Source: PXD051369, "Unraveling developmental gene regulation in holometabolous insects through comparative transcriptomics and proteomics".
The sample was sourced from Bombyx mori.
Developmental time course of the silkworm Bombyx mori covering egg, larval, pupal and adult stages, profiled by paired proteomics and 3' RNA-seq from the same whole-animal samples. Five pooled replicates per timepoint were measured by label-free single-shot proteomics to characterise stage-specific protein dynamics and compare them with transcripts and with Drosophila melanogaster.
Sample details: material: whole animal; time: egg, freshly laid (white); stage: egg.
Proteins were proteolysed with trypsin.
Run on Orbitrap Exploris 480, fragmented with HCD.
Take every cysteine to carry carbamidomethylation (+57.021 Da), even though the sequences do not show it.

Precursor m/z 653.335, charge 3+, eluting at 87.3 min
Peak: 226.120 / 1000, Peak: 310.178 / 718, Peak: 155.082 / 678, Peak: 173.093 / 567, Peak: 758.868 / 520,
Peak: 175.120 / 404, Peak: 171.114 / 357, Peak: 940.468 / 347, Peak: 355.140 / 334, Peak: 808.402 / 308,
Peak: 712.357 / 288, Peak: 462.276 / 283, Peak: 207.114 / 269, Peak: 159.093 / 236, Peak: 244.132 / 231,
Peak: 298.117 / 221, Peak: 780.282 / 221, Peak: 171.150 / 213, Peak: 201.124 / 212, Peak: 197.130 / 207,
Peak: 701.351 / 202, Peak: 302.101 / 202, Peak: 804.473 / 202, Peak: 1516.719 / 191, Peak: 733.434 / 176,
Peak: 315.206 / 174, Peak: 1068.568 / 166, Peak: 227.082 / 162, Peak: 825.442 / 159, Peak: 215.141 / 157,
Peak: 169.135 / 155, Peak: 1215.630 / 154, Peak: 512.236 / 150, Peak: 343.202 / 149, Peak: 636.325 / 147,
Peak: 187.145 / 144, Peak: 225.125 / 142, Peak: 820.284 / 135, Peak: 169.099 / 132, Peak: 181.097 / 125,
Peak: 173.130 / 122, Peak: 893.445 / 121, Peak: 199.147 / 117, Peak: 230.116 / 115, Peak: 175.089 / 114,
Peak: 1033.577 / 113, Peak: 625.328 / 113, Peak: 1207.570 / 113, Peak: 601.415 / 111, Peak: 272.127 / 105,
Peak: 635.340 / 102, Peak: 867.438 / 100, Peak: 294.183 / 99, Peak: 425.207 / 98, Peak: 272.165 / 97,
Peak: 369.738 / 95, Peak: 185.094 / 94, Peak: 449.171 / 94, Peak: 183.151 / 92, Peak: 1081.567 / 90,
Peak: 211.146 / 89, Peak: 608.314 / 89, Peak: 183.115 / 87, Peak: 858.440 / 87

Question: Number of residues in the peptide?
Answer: 18 residues.

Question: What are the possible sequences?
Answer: ATAVVN(deam)GEFKDISLSDYK
Assignment confidence: 0.99

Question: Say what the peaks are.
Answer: [(310.178, "y2"), (425.207, "y3"), (512.236, "y4"), (625.328, "y5"), (712.357, "y6"), (825.442, "y7"), (940.468, "y8"), (1068.568, "y9"), (1215.630, "y10"), (608.314, "y10^2+"), (701.351, "y12^2+"), (1516.719, "y13"), (758.868, "y13^2+"), (808.402, "y14^2+"), (893.445, "y16^2+"), (173.093, "b2"), (244.132, "b3"), (343.202, "b4"), (155.082, "b2-18"), (226.120, "b3-18"), (315.206, "a4"), (171.114, "internal-AV"), (171.150, "internal-VV-28"), (173.130, "internal-IS-28"), (183.115, "internal-IS-18"), (199.147, "internal-VV"), (201.124, "internal-IS"), (272.127, "internal-VN(deam)G"), (302.101, "internal-N(deam)GE"), (449.171, "internal-N(deam)GEF")]

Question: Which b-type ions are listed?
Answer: b2, b3 and b4.

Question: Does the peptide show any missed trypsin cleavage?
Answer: 1 skipped, after K10.

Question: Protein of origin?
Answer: thioredoxin-dependent peroxiredoxin (692638, A0A8R2G729), residues 66 to 83.